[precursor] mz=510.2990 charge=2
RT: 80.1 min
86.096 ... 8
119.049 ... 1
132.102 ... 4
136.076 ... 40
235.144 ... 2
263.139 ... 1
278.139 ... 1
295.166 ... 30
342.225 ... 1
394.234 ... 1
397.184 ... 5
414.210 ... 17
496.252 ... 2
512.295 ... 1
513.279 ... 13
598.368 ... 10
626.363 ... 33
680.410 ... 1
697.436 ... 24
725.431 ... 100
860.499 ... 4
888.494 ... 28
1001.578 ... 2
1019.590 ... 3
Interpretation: RAADVLVYL
Posterior probability: 99%
PTMs: none
Formula: C47H78N12O13
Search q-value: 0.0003
Precursor neutral mass: 1018.583 Da
Residues the ladder does not order: R1-D4
Fragment assignments: 86.096 immonium L/I | 132.102 y1 | 136.076 immonium Y | 235.144 internal VY-CO | 263.139 internal VY | 295.166 y2 | 394.234 y3 | 397.184 b4-NH3 | 414.210 b4 | 496.252 b5-NH3 | 513.279 b5 | 598.368 a6 | 626.363 b6 | 697.436 a7 | 725.431 b7 | 860.499 a8 | 888.494 b8 | 1019.590 precursor

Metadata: The analysed material came from Homo sapiens. Experimental condition: run type: fraction series; strain: SK-N-MC expressing HLA-A*02:01; material: cells; health: Ewing sarcoma; treatment: untreated; extract: HLA class I peptides (bb7.2 immunoprecipitation); fraction: 1. The workflow contained no protease digestion step. Data were collected on Orbitrap Fusion.